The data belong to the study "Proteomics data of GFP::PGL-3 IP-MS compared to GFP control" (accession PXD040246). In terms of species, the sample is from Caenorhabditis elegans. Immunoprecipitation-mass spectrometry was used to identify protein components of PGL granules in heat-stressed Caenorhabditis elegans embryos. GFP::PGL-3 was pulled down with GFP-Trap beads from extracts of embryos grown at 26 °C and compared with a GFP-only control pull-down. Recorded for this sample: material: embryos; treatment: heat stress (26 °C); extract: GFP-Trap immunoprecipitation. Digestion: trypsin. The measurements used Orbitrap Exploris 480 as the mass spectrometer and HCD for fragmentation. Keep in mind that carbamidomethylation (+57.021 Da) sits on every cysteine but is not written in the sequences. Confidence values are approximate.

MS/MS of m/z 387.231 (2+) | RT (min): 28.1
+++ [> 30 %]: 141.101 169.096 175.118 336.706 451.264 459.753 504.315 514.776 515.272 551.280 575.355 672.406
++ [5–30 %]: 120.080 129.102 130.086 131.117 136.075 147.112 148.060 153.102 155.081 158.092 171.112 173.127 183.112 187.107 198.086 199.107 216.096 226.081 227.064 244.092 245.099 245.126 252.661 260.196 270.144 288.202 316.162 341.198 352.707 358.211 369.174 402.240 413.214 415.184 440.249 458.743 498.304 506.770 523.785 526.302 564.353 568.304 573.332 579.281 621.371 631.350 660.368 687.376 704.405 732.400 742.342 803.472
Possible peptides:
1. TPAPFIK [good, 95%]
PTMs: none
Elemental formula: C38H60N8O9
Calculated mass: 772.4483 Da
Species: Caenorhabditis elegans
Annotation:
ion	m/z
imm(F)	120.080
y1-H2O	129.102
y1-NH3	130.086
y1	147.112
a2	171.112
b2	199.107
y4++	252.661
y2	260.196
b3	270.144
APF internal	316.162
y6++	336.706
PFI internal	358.211
PAPF internal	413.214
y4	504.315
PAPFI internal	526.302
y5	575.355
y6	672.406